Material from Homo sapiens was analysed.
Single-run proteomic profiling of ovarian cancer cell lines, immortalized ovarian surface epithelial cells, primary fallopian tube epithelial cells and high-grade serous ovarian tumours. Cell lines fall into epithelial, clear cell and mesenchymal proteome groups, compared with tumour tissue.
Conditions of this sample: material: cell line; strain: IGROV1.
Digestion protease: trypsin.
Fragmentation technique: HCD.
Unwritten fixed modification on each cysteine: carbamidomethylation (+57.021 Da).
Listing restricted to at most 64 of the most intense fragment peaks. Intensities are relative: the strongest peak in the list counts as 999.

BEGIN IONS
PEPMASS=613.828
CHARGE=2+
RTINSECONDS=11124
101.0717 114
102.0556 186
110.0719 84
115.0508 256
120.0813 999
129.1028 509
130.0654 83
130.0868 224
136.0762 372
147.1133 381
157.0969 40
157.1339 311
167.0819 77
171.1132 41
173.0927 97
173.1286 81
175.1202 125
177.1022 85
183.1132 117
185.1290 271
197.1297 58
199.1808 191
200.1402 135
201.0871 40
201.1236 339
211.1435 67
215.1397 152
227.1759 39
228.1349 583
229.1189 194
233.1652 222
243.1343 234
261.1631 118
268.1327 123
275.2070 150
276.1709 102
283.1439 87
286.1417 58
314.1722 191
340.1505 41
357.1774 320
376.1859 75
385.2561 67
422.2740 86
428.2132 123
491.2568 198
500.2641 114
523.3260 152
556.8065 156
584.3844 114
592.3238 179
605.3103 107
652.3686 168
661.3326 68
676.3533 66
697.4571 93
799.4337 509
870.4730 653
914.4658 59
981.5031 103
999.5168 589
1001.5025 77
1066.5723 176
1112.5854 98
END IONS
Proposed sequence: (+43.01)-ALEAFETFKK
Confidence in the match: 99%
Competing matches: none found
Monoisotopic mass: 1225.6343 Da
Bonds covered: 9 of 9
Protein: Sorbitol dehydrogenase (SORD, Q00796)
Residues: 331-340
Observed mass: 1225.641 Da
Order not shown by the fragments: none
Explained peaks:
102.0556 → immonium E
115.0508 → b1
120.0813 → immonium F
129.1028 → y1-H2O
130.0868 → y1-NH3
147.1133 → y1
173.0927 → EA-CO internal
200.1402 → a2
201.0871 → EA internal
215.1397 → LE-CO internal
228.1349 → b2
243.1343 → LE internal
275.2070 → y2
276.1709 → FK internal
314.1722 → LEA internal
357.1774 → b3
422.2740 → y3
428.2132 → b4
491.2568 → y8-H2O++
500.2641 → y8++
523.3260 → y4
556.8065 → y9++
605.3103 → p-NH3++
652.3686 → y5
799.4337 → y6
870.4730 → y7
981.5031 → y8-H2O
999.5168 → y8
1112.5854 → y9